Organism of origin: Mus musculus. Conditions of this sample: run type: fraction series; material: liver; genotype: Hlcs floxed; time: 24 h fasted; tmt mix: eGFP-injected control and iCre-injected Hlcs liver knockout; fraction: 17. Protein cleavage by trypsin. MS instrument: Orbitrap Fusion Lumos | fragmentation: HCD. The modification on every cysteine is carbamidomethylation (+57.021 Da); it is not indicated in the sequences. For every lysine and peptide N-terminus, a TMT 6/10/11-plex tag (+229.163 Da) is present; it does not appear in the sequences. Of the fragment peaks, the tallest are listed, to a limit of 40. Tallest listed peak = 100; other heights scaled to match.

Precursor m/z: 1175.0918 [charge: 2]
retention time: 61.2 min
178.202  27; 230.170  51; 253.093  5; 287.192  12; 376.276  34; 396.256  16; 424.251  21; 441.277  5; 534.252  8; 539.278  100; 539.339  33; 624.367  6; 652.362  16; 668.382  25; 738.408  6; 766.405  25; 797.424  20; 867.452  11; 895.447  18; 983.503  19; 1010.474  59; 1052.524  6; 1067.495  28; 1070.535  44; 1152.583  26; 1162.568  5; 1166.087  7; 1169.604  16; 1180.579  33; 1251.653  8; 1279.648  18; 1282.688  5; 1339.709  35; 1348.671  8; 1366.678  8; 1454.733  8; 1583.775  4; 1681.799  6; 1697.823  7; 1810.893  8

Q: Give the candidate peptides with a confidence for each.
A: GHDLNEDGLVSWEEYK - firm, 99%

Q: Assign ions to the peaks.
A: 539.28 b3; 1010.47 b7; 230.17 intact tag; 1070.54 y6; 1339.71 y9; 376.28 y1; 539.34 y2; 1180.58 b9; 1067.50 b8; 1152.58 y7-NH3; 766.41 b5; 668.38 y3; 424.25 b2; 797.42 y4; 983.50 y5; 1279.65 b10; 895.45 b6; 652.36 b4; 396.26 a2; 1169.60 y7; 287.19 b1; 867.45 a6; 1366.68 b11; 1810.89 y13; 534.25 b8++; 1251.65 a10; 1454.73 y10; 1348.67 b11-H2O; 1166.09 precursor-H2O++; 1697.82 y12; 624.37 a4; 1681.80 b13; 1052.52 y6-H2O; 738.41 a5; 1162.57 b9-H2O; 253.09 HD internal; 1282.69 y8; 1583.78 y11